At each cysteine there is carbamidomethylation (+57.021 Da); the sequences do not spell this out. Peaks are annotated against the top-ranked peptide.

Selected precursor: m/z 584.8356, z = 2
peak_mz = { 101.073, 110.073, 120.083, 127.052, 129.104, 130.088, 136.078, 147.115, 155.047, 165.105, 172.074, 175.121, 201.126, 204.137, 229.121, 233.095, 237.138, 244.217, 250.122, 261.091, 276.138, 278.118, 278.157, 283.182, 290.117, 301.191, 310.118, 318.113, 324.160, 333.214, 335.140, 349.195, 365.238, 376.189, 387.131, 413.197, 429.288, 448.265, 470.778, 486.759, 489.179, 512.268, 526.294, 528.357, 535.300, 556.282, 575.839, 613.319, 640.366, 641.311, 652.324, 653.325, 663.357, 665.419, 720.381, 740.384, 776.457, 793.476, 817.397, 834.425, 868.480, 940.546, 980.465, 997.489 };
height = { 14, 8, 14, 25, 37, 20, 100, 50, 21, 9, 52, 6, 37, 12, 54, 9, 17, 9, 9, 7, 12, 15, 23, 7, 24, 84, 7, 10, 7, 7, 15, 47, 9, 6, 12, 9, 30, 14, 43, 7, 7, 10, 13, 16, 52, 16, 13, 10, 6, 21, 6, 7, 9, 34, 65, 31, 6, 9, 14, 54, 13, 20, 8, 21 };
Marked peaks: y(3) = 301.191; b(2) = 229.121; y(9)++ = 535.300; y(1) = 147.115; y(8)++ = 470.778; a(2) = 201.126; y(1)-H2O = 129.104; y(6) = 665.419; b(6) = 740.384; y(4) = 429.288; b(5) = 641.311; y(1)-NH3 = 130.088; y(8) = 940.546; int. HV = 237.138; y(5) = 528.357; immonium F = 120.083; immonium Q = 101.073; y(9)-H2O++ = 526.294; b(7) = 868.480; y(2) = 204.137; int. FQ = 276.138; int. FQHV = 512.268; a(5) = 613.319; int. HVK = 365.238; int. FQH = 413.197; y(7) = 793.476; immonium H = 110.073; y(6)++ = 333.214; y(3)-H2O = 283.182; y(7)-NH3 = 776.457; b(3) = 376.189
Best hit: VEFQHVKPGK
How sure: firm
Molecular formula: C54H85N15O14
Theoretical neutral mass: 1167.6400 Da
Intensity explained: 52%
Cleavages seen: 9 of 9
Neutral mass: 1167.657 Da
Cleavage: one end was not made by the enzyme
Residues whose order the peaks leave open: none

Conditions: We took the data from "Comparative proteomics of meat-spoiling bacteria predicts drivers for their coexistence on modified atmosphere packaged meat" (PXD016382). Recorded for this sample: material: bacterial cells; medium: meat simulation medium; time: exponential growth phase. Proteolysis was carried out with trypsin. Precursors were fragmented using HCD; instrument: Q Exactive HF-X.